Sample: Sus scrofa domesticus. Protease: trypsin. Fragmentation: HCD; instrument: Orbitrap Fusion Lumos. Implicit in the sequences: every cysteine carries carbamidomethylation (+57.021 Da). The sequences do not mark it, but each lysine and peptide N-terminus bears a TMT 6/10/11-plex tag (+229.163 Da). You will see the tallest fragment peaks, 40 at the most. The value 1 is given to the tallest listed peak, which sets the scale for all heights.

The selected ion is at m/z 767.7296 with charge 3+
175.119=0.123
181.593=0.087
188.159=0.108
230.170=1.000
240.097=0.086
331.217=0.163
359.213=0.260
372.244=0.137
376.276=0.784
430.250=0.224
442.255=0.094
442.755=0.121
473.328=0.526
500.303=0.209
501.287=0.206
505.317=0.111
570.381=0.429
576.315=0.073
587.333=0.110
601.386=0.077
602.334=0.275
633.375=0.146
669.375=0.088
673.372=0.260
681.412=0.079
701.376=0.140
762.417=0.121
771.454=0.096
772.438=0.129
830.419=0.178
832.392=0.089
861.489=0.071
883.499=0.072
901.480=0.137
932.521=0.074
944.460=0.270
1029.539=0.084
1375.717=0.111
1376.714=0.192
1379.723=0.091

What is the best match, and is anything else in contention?
AAQSNENLSDSQQEPPK
P(correct): 0.99

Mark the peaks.
230.170: whole tag
372.244: b2
376.276: y1
473.328: y2
500.303: b3
570.381: y3
587.333: b4
681.412: y4-H2O
701.376: b5
830.419: b6
944.460: b7
Likely co-fragmented peptide: EAATAVEQEK, charge 2, m/z 767.43; its peaks: b2 430.250, b3 501.287, y2 505.317, b4 602.334, y3 633.375, b5 673.372, y4 762.417, b6 772.438, y5 861.489, b7 901.480, y6 932.521, b8 1029.539